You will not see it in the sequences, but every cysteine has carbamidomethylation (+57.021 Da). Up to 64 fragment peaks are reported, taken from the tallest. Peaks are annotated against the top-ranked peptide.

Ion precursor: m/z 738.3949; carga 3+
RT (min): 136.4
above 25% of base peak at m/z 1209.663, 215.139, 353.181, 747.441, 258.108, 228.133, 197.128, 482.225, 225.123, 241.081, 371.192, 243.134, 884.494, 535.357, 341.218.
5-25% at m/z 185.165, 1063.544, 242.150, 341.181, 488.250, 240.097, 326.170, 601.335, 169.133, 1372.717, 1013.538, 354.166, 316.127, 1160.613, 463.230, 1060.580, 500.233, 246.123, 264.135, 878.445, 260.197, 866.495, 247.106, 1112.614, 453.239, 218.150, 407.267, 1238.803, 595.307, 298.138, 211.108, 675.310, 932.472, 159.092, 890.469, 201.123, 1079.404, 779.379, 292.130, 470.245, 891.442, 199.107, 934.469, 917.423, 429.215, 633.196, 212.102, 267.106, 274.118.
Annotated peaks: y10 at 1209.663, a2 at 215.139, b3-H2O at 353.181, y6 at 747.441, int QE at 258.108, int VQ at 228.133, int PV at 197.128, b4-H2O at 482.225, b2-H2O at 225.123, b3 at 371.192, b2 at 243.134, y7 at 884.494, y4 at 535.357, int LVQ at 341.218, int LQ at 242.150, int PDK at 341.181, int VQYP at 488.250, int QE-H2O at 240.097, int PVE at 326.170, int PDKFL at 601.335, int PV-CO at 169.133, y11 at 1372.717, y8 at 1013.538, b3-NH3 at 354.166, int PVEH at 463.230, b4 at 500.233, int QY-CO at 264.135, y2 at 260.197, y7-H2O at 866.495, y9 at 1112.614, y3 at 407.267, b5-H2O at 595.307, int PVEHPD at 675.310, int QY at 292.130
Best match: ELQELVQYPVEHPDKFLK as its M+1 isotope
Certainty: 0.90
Protein match: Transitional endoplasmic reticulum ATPase (VCP, P55072) | Stretches of unproven order: E1-L2, L5-Q7, P13-D14, L17-K18

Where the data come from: The sample was obtained from Homo sapiens. Conditions of this sample: material: colon mucosa biopsy; clinical group: rheumatoid arthritis, gastrointestinal healthy; method: label-free LC-MS/MS, Q Exactive Plus, positive DDA. Digestion protease: trypsin. Which fragmentation method? HCD.